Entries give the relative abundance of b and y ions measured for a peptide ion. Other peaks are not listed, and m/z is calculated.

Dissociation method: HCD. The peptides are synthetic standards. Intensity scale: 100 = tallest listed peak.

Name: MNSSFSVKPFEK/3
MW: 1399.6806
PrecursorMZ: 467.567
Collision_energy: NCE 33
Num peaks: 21
147.113 28 y1
246.091 13 b2
260.642 4 y4(2+)
276.155 13 y2
324.689 3 y5(2+)
333.123 2 b3
374.224 2 y6(2+)
417.740 14 y7(2+)
420.155 1 b4
423.224 10 y3
491.274 24 y8(2+)
520.277 100 y4
534.790 21 y9(2+)
578.306 32 y10(2+)
635.327 26 y11(2+)
648.372 35 y5
747.440 18 y6
834.472 48 y7
981.540 19 y8
1068.572 15 y9
1155.604 1 y10

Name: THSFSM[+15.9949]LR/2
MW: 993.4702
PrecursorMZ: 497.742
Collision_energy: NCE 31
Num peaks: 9
175.119 8 y1
239.114 100 b2
288.203 2 y2
326.146 10 b3
447.219 37 y7(2+)
522.270 6 y4
669.339 21 y5
707.282 1 b6
756.371 90 y6

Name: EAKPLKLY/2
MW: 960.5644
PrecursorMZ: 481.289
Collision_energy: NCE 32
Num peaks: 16
182.081 100 y1
201.087 6 b2
295.165 54 y2
317.202 9 y5(2+)
329.182 4 b3
381.250 22 y6(2+)
390.753 12 b7(2+)
423.260 39 y3
426.235 3 b4
536.344 9 y4
539.319 13 b5
633.397 96 y5
667.414 21 b6
761.492 14 y6
780.498 14 b7
832.529 3 y7

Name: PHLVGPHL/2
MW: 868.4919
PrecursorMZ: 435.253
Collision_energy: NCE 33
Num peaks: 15
132.102 4 y1
235.119 100 b2
269.161 25 y2
348.203 12 b3
366.214 18 y3
369.706 7 b7(2+)
386.727 45 y7(2+)
423.235 35 y4
447.271 2 b4
504.293 36 b5
522.303 40 y5
601.346 9 b6
635.388 47 y6
738.405 1 b7
772.446 10 y7

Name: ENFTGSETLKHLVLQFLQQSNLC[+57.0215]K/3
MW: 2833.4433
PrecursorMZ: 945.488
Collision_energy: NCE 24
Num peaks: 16
307.143 33 y2
621.302 33 y5
679.341 33 b12(2+)
728.875 67 b13(2+)
785.417 33 b14(2+)
849.446 100 b15(2+)
877.420 67 y7
922.981 100 b16(2+)
979.523 67 b17(2+)
990.504 67 y8
1137.572 33 y9
1172.128 67 y20(2+)
1222.652 67 y21(2+)
1264.661 67 b22(2+)
1265.631 67 y10
1378.715 33 y11

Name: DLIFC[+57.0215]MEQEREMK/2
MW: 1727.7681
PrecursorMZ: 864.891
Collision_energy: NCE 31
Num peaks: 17
147.113 22 y1
229.118 97 b2
278.153 24 y2
342.202 73 b3
563.297 19 y4
620.760 19 y9(2+)
692.340 11 y5
694.294 100 y10(2+)
750.836 59 y11(2+)
807.378 27 y12(2+)
820.398 32 y6
949.441 32 y7
1080.481 54 y8
1240.512 73 y9
1387.580 86 y10
1451.629 8 b11
1500.664 8 y11

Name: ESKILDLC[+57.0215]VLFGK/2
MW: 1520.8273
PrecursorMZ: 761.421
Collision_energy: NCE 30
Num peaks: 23
147.113 9 y1
204.134 38 y2
217.082 2 b2
345.177 17 b3
351.203 42 y3
458.261 39 b4
464.287 23 y4
563.355 8 y5
571.345 10 b5
653.384 26 y11(2+)
686.372 9 b6
696.900 12 y12(2+)
723.386 17 y6
799.456 4 b7
836.470 29 y7
951.497 55 y8
959.487 2 b8
1058.555 8 b9
1064.581 100 y9
1171.639 6 b10
1177.665 46 y10
1305.760 4 y11
1318.708 1 b11

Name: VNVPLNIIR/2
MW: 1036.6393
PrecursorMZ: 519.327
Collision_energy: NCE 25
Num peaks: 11
175.119 2 y1
214.119 67 b2
288.203 2 y2
313.187 18 b3
363.237 16 y6(2+)
412.771 10 y7(2+)
515.330 2 y4
628.414 5 y5
725.467 100 y6
824.535 13 y7
938.578 3 y8

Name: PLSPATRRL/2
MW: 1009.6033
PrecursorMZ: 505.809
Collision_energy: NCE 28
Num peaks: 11
211.144 100 b2
288.203 18 y2
298.176 95 b3
357.224 60 y6(2+)
400.741 75 y7(2+)
440.262 88 b8(2+)
457.283 48 y8(2+)
713.442 43 y6
723.415 15 b7
800.474 62 y7
913.558 15 y8

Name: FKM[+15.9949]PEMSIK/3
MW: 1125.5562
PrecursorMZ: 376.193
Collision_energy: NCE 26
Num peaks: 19
147.113 99 y1
212.107 6 b3(2+)
260.197 43 y2
276.171 61 b2
325.154 24 b5(2+)
347.229 68 y3
352.686 16 y6(2+)
390.675 2 b6(2+)
423.206 19 b3
426.204 8 y7(2+)
478.269 88 y4
490.251 100 y8(2+)
520.259 7 b4
607.312 12 y5
649.301 14 b5
704.365 38 y6
780.342 3 b6
851.400 18 y7
867.374 3 b7

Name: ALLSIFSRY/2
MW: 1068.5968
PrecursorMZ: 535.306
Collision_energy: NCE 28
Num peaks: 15
182.081 4 y1
185.128 51 b2
298.213 15 b3
338.182 2 y2
343.187 4 y5(2+)
385.245 10 b4
425.214 12 y3
443.245 8 y7(2+)
498.329 1 b5
572.283 61 y4
685.367 34 y5
772.399 100 y6
885.483 63 y7
888.530 3 b8
998.567 1 y8

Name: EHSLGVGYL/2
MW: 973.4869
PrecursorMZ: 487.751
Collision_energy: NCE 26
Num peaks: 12
132.102 57 y1
267.109 6 b2
295.165 21 y2
340.672 3 b7(2+)
352.187 6 y3
354.141 4 b3
422.203 2 b8(2+)
467.225 4 b4
524.246 10 b5
623.315 32 b6
680.336 100 b7
843.400 58 b8

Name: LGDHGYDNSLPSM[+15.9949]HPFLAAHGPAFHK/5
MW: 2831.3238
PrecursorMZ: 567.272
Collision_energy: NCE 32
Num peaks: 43
147.113 24 y1
171.113 3 b2
212.103 2 b4(2+)
284.172 17 y2
286.140 2 b3
300.169 2 y5(2+)
328.679 4 y6(2+)
379.659 4 b7(2+)
397.209 25 y7(2+)
399.217 2 y11(3+)
423.199 8 b4
431.240 4 y3
431.568 7 y12(3+)
432.727 6 y8(2+)
468.246 6 y9(2+)
477.254 5 y13(3+)
480.196 16 b9(2+)
502.277 4 y4
514.221 25 b14(3+)
524.788 5 y10(2+)
526.266 6 y14(3+)
555.277 8 y15(3+)
587.628 100 y16(3+)
598.322 7 y11(2+)
599.330 22 y5
625.323 4 y17(3+)
643.283 10 b6
646.849 35 y12(2+)
656.352 41 y6
715.378 11 y13(2+)
758.310 15 b7
788.896 3 y14(2+)
793.410 19 y7
832.412 8 y15(2+)
864.448 7 y8
872.353 15 b8
880.938 5 y16(2+)
935.485 8 y9
959.385 49 b9
1048.569 2 y10
1072.469 3 b10
1195.637 2 y11
1292.690 4 y12